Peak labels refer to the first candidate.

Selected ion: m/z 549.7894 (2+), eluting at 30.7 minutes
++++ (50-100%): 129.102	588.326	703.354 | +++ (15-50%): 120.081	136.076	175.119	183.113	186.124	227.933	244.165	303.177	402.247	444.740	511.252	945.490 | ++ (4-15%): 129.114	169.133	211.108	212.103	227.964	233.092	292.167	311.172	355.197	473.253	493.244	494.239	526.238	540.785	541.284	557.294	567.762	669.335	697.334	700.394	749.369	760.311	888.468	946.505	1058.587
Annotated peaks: 175.12 y1; 303.18 y2; 402.25 y3; 588.33 y4; 703.35 y5; 888.47 y7; 444.74 y7^2; 211.11 b2; 511.25 b5; 697.33 b6; 493.24 b5-18; 183.11 a2; 669.34 a6; 540.79 prec-18^2; 186.12 internal GK; 129.11 immonium R
Peptide: (pyro)-QVGKDWVQR
Confidence in the match: high
Alternative assignments: n/a
Modifications: cyclisation to pyroglutamate on the N-terminus
Calculated monoisotopic mass: 1097.5618 Da
Error: +2.2 ppm
Share of listed intensity explained: 50%
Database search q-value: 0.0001
Precursor neutral mass: 1097.564 Da
Order taken from the database: Q1-V2, G3-K4

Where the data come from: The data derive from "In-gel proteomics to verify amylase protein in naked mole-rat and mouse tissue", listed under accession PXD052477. Species listed for the study: Mus musculus and Heterocephalus glaber. Sample conditions: extract: in-gel tryptic digest. The digesting enzyme was trypsin. Acquisition: HCD on Orbitrap Exploris 480.